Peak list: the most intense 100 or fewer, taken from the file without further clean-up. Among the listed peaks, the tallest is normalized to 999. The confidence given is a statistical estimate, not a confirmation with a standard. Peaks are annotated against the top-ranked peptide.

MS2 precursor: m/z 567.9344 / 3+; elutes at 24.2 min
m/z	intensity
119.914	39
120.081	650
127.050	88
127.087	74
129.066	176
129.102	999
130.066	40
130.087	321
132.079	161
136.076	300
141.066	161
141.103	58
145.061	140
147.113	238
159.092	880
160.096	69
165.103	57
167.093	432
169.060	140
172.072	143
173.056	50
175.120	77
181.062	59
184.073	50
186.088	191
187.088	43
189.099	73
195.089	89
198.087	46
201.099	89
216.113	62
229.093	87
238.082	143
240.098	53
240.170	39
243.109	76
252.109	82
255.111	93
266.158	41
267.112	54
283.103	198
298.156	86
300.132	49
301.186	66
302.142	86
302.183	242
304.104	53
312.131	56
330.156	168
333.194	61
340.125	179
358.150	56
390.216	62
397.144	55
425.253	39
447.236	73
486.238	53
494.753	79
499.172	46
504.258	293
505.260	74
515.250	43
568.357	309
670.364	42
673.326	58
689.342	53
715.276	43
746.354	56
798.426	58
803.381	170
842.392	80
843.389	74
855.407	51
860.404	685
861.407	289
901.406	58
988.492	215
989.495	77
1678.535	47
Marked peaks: 147.113 -> y1 | 333.194 -> y2 | 390.216 -> y3 | 447.236 -> y4 | 504.258 -> y5 | 689.342 -> y7 | 746.354 -> y8 | 803.381 -> y9 | 860.404 -> y10 | 988.492 -> y11 | 494.753 -> y11++ | 673.326 -> y15++ | 172.072 -> b3 | 229.093 -> b4 | 842.392 -> b10 | 129.102 -> y1-H2O | 130.087 -> y1-NH3 | 486.238 -> y11-NH3++ | 340.125 -> b5-NH3 | 397.144 -> b6-NH3 | 201.099 -> a4 | 243.109 -> int(GGQ) | 300.132 -> int(GGGQ) | 358.150 -> int(GGGW) | 159.092 -> immonium W | 160.096 -> immonium W isotope | 505.260 -> y5 isotope | 843.389 -> b10 isotope | 861.407 -> y10 isotope | 989.495 -> y11 isotope
Peptide candidates: {"GGGGQGGGWKGGGGQGGGWK": 0.99}
Formula: C72H104N26O23
Mass error: +2.7 ppm
Intensity explained: 51%
Backbone bonds with an ion: 13 of 19
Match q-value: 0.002

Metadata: The sample was taken from Arabidopsis thaliana. Conditions of this sample: strain: Col-0; genotype: wild type; extract: heat-stable protein fraction. Proteins were proteolysed with trypsin. Fragmentation was carried out by HCD, with Q Exactive HF as the instrument.